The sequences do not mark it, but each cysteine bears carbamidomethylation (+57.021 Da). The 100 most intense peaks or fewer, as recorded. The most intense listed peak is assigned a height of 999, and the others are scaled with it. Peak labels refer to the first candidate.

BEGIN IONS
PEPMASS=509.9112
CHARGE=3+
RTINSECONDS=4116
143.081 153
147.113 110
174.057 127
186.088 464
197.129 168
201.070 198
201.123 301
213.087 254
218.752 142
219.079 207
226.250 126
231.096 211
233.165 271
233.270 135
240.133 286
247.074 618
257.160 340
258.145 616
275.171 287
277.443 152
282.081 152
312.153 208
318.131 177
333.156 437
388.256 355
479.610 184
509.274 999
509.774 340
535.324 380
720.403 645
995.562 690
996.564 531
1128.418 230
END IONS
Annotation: 147.113 (y1 +K); 275.171 (y2 +Q); 388.256 (y3 +L); 535.324 (y4 +F); 720.403 (y6 +GQ); 247.074 (b2 +MD); 257.160 (y2-H2O); 258.145 (y2-NH3); 219.079 (a2); 318.131 (int. TES); 333.156 (int. GQF)
Leading candidate: MDLTESMGQFLQK
Certainty: confident, 99%
Lower-ranked matches: none in contention
Calculated mass: 1526.7109 Da
Error: +0.6 ppm
Explained intensity: 40%
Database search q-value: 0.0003
From protein: Squalene synthase (MMYC01_202557, A0A175W7X6)
Location: 211-223
Protein's organism: Madurella mycetomatis

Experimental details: The sample was taken from Madurella mycetomatis. Madurella mycetomatis grain formation was studied in a Galleria mellonella larval infection model by transcriptomics. Sample details: strain: MM55; material: mycelia; treatment: iron limitation; time: 7 days; medium: iron-deplete yeast nitrogen base with glucose and glutamine, pH 6.5; extract: SDS lysate, FASP tryptic digest. Proteins were subjected to digestion with trypsin. Peptides were fragmented with HCD and the spectra were recorded on Q Exactive.